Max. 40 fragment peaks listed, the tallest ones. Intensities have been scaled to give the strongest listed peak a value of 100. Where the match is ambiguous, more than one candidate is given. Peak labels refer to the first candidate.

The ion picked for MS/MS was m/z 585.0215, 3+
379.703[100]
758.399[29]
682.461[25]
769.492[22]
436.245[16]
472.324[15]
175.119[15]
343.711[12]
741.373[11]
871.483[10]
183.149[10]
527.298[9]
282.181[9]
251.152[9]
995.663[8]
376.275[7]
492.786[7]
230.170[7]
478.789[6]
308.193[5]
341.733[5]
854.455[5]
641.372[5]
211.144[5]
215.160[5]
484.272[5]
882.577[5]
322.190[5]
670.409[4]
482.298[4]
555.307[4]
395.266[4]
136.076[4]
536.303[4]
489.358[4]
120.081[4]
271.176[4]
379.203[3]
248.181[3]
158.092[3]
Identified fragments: {"175.119": "y1", "472.324": "y4", "682.461": "y6", "341.733": "y6^2", "769.492": "y7", "882.577": "y8", "995.663": "y9", "251.152": "b2^2", "322.190": "b4^2", "758.399": "b5", "379.703": "b5^2", "871.483": "b6", "436.245": "b6^2", "492.786": "b7^2", "536.303": "b8^2", "641.372": "b10^2", "158.092": "y1-NH3", "271.176": "y2-NH3", "484.272": "b2-NH3", "555.307": "b3-NH3", "741.373": "b5-NH3", "854.455": "b6-NH3", "527.298": "b8-H2O^2", "183.149": "int. PL-CO", "211.144": "int. PL", "282.181": "int. PLA", "395.266": "int. PLAL", "230.170": "tag ion"}
Proposed peptide: (+229.16)-RDAADLLSPLALLR 99%
Modifications: a TMT 6/10/11-plex tag on the N-terminus | Calculated monoisotopic mass: 1752.0461 Da | Error: -1.9 ppm | Intensity explained: 85% | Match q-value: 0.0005 | Precursor neutral mass: 1752.043 Da | Peptide ends: one end was not made by the enzyme | Residues the ladder does not order: R1-D2, P9-L10, A11-L13

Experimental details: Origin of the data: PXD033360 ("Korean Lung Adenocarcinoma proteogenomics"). The sample comes from Homo sapiens. The sample: material: lung tissue; clinical group: never-smoker lung adenocarcinoma without EGFR or ALK alteration; extract: tryptic peptides, high-pH reversed-phase fraction, global proteome; fraction: 20. The peptides result from digestion with trypsin. Fragmentation by HCD; spectra measured on Q Exactive.